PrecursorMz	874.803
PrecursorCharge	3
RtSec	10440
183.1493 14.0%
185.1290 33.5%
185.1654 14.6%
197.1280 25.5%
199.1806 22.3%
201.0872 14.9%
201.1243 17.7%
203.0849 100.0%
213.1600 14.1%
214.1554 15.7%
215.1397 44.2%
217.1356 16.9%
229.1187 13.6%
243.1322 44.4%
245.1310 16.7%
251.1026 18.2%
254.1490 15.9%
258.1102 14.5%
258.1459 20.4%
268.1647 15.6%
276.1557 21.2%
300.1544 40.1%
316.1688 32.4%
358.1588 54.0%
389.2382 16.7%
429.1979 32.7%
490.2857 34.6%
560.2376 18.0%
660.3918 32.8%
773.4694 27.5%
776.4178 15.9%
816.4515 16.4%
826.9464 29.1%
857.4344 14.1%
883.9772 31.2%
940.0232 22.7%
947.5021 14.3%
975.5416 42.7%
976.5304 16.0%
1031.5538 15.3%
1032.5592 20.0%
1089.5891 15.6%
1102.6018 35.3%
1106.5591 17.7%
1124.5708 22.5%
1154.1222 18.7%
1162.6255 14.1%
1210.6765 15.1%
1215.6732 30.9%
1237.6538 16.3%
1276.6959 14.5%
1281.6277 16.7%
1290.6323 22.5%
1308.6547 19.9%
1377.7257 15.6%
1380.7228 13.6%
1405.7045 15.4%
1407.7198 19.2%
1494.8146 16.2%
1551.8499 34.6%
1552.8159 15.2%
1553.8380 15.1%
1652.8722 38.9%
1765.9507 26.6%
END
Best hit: no peptide assigned
Measured neutral mass: 2621.387 Da

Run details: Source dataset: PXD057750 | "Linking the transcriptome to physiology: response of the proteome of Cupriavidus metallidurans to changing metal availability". organism=Cupriavidus metallidurans CH34. Recorded for this sample: medium: Tris-buffered mineral salt medium with sodium gluconate. Digestion was done with trypsin. Acquisition details: instrument Orbitrap Exploris 480, fragmentation HCD.